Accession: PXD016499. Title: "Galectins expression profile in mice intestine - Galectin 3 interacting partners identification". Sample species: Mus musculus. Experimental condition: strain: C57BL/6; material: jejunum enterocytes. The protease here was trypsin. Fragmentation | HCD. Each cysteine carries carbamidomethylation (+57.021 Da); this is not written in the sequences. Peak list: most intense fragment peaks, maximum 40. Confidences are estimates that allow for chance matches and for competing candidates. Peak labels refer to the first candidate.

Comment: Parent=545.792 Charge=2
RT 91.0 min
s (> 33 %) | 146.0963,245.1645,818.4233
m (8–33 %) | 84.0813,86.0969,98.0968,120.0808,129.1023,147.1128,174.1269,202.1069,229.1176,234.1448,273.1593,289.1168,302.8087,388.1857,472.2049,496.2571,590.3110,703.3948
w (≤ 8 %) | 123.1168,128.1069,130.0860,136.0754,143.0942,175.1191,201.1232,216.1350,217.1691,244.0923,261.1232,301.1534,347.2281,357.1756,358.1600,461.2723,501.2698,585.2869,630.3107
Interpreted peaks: 147.1128 (y1); 234.1448 (y2); 347.2281 (y3); 461.2723 (y4); 590.3110 (y5); 703.3948 (y6); 818.4233 (y7); 273.1593 (b2); 388.1857 (b3); 501.2698 (b4); 630.3107 (b5); 129.1023 (y1-H2O); 130.0860 (y1-NH3); 216.1350 (y2-H2O); 98.0968 (a1); 245.1645 (a2); 201.1232 (internal-LS); 229.1176 (internal-DL); 244.0923 (internal-EN); 357.1756 (internal-LEN); 358.1600 (internal-DLE); 472.2049 (internal-DLEN); 84.0813 (immonium K-NH3); 86.0969 (immonium L/I); 120.0808 (immonium F)
Rank 1: (+26)-VFDLENLSK
Estimated confidence: likely